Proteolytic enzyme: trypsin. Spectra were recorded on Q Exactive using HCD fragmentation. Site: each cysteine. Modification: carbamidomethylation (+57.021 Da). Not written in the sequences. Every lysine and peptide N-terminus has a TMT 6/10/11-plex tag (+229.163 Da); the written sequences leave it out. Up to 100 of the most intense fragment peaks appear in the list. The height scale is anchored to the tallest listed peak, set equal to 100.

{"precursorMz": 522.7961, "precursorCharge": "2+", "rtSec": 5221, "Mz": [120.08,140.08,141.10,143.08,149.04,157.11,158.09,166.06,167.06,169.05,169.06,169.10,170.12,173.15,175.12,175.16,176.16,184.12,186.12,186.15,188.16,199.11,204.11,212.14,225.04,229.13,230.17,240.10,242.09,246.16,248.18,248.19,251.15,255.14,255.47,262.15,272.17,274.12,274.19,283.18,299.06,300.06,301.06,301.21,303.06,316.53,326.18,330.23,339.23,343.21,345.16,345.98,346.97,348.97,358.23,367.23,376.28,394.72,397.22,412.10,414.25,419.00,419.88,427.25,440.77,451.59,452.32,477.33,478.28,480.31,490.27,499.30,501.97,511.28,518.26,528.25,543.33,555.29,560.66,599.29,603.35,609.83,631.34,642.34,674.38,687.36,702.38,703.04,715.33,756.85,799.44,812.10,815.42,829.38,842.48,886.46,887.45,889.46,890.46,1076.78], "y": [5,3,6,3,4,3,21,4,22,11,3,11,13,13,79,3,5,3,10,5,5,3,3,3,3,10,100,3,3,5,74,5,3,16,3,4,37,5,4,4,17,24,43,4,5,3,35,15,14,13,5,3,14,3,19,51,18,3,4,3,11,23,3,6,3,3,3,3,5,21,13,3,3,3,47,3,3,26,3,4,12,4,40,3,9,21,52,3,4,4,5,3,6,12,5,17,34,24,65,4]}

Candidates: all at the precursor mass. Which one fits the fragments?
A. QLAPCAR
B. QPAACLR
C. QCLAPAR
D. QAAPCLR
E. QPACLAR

Candidate C, QCLAPAR.

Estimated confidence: 99%
Peak labels:
175.12  y1
246.16  y2
343.21  y3
414.25  y4
687.36  y6
358.23  b1
518.26  b2
631.34  b3
702.38  b4
799.44  b5
157.11  y1-H2O
158.09  y1-NH3
229.13  y2-NH3
326.18  y3-NH3
397.22  y4-NH3
330.23  a1
490.27  a2
603.35  a3
674.38  a4
345.16  internal CLA
230.17  whole tag